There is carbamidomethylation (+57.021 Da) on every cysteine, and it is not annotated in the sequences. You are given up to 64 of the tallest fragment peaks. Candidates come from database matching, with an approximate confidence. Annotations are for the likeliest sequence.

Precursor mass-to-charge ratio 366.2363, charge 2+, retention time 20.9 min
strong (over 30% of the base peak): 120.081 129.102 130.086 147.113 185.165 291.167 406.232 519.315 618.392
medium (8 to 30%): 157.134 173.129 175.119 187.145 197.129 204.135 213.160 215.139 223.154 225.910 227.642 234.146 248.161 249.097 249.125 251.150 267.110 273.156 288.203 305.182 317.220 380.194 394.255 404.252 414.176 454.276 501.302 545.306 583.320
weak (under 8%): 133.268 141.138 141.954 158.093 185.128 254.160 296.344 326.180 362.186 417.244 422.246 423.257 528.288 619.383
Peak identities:
147.113: y1 +K
248.161: y2 +T
305.182: y3 +G
406.232: y4 +T
519.315: y5 +L
213.160: b2 +IV
129.102: y1-H2O
130.086: y1-NH3
501.302: y5-H2O
185.165: a2
Proposed peptide: IVLTGTK
Confidence: 99%
Modified residues: none
Formula: C33H62N8O10
Monoisotopic mass: 730.4589 Da
Precursor mass error: -1.2 ppm
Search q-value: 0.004
Protein: Perilipin-4 (PLIN4, Q96Q06)
Taxon: Homo sapiens
Order not fixed by the main ion series: I1-V2

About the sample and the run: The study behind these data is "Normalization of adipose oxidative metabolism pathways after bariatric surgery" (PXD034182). The sample was obtained from Homo sapiens. Label-free proteomics of human abdominal subcutaneous and visceral adipose tissue from people with severe obesity undergoing bariatric surgery, follow-up subcutaneous samples 6 months after surgery, and tissue from nonobese controls. The aim is to characterise obesity- and surgery-related changes in adipose mitochondrial and oxidative metabolism pathways. Sample conditions: material: subcutaneous abdominal adipose tissue; clinical group: morbid obesity; time: baseline (at surgery). Proteins were subjected to digestion with trypsin. Acquired on Q Exactive HF with HCD.